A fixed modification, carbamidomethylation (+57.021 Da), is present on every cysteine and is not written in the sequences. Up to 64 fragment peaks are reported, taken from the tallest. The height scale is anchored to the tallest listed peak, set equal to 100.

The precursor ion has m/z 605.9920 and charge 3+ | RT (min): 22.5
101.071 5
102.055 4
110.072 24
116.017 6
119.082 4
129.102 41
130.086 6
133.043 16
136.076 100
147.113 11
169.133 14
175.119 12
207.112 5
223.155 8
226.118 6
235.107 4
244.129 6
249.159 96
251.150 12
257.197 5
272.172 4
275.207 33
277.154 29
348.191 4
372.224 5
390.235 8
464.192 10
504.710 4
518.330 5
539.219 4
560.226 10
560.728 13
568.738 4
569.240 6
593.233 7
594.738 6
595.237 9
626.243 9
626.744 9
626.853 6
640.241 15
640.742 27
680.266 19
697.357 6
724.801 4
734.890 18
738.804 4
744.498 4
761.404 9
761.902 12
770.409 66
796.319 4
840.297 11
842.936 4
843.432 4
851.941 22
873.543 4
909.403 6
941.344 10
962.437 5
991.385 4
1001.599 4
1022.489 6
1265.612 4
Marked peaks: 147.113 (y1 +K), 275.207 (y2 +K), 390.235 (y3 +D), 518.330 (y4 +K), 744.498 (y6 +IL), 873.543 (y7 +E), 1001.599 (y8 +Q), 626.853 (y10²⁺ +NH), 734.890 (y12²⁺ +SE), 770.409 (y13²⁺ +A), 851.941 (y14²⁺ +Y), 277.154 (b2 +LY), 348.191 (b3 +A), 129.102 (y1-H2O), 130.086 (y1-NH3), 257.197 (y2-H2O), 372.224 (y3-H2O), 761.404 (y13-H2O²⁺), 761.902 (y13-NH3²⁺), 842.936 (y14-H2O²⁺), 843.432 (y14-NH3²⁺), 249.159 (a2), 207.112 (internal-YA-CO), 235.107 (internal-YA), 244.129 (internal-KD), 101.071 (imm Q), 102.055 (imm E), 110.072 (imm H), 136.076 (imm Y)
Peptide call: LYASENHQEILKDKK (prob. 99%)
Molecular formula: C80H130N22O26
Precursor error: +0.8 ppm
Bond coverage: 11 of 14
Order not shown by the fragments: S4-E5, N6-H7

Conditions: The analysed material came from Homo sapiens. Recorded for this sample: method: strong cation exchange fractionation; extract: strong cation exchange peptide fraction; fraction: SCX fraction X. Proteins were proteolysed with trypsin. MS/MS fragmentation: HCD.